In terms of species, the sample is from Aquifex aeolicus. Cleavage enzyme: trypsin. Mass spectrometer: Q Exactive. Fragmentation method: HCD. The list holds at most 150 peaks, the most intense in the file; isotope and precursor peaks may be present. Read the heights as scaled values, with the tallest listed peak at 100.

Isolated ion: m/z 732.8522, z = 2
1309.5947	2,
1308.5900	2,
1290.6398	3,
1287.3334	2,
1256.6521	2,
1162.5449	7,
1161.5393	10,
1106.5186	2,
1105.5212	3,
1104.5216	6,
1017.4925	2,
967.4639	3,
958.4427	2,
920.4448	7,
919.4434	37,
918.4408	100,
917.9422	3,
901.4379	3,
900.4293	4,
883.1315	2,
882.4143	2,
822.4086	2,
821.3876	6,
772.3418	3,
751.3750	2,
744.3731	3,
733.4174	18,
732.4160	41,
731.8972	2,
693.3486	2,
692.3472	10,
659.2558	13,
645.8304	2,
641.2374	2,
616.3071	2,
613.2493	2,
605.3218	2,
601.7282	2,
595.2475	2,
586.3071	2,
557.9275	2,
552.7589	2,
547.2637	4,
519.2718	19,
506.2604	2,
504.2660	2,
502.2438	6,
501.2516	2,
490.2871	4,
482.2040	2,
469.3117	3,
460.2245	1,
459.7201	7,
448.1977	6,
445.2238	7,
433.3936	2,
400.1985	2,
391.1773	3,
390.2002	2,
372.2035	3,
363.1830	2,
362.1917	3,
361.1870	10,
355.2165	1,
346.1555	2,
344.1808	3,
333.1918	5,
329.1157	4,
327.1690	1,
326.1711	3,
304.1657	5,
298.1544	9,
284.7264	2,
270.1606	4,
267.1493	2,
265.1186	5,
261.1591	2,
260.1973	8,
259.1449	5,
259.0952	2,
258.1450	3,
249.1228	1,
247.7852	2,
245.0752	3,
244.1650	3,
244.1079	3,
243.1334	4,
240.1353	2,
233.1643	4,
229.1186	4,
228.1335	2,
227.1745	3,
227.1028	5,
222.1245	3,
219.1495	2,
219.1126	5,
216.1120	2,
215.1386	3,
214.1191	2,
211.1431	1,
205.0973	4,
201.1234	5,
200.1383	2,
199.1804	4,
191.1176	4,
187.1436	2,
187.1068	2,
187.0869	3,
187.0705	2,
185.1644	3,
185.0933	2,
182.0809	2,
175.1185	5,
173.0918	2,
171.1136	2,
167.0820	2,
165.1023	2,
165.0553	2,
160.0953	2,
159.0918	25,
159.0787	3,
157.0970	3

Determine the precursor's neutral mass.
1463.690 Da, which is the difference m/z − 1.00728 multiplied by 2.

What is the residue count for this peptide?
Residue count: 13.

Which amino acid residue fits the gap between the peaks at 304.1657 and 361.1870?
The residue mass of glycine (G) is 57.0215, which matches the gap of 57.0213.

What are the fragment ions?
260.1973 -> y2 +LK, 504.2660 -> y4 +ED, 692.3472 -> y6 +ST, 821.3876 -> y7 +E, 918.4408 -> y8 +P, 459.7201 -> y8²⁺, 1104.5216 -> y9 +W, 552.7589 -> y9²⁺, 1161.5393 -> y10 +G, 157.0970 -> b2 +GV, 304.1657 -> b3 +F, 361.1870 -> b4 +G, 547.2637 -> b5 +W, 900.4293 -> y8-H2O, 333.1918 -> a4, 519.2718 -> a5, 201.1234 -> int. DL-CO, 205.0973 -> int. FG, 216.1120 -> int. GW-CO, 227.1028 -> int. PE, 229.1186 -> int. DL, 244.1079 -> int. GW, 245.0752 -> int. ED, 391.1773 -> int. FGW, 659.2558 -> int. PESTED, 159.0918 -> W immonium, 160.0953 -> W immonium 13C, 362.1917 -> b4 13C, 460.2245 -> y8²⁺ 13C, 693.3486 -> y6 13C, 901.4379 -> y8-H2O 13C, 919.4434 -> y8 13C, 920.4448 -> y8 13C2, 1105.5212 -> y9 13C, 1106.5186 -> y9 13C2, 1162.5449 -> y10 13C

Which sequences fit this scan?
1. GVFGWPESTEDLK	firm, 99%

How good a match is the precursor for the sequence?
That is an error of -2.3 ppm, since the calculated m/z is 732.8539.

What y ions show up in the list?
y2, y4, y6, y7, y8, y9 and y10.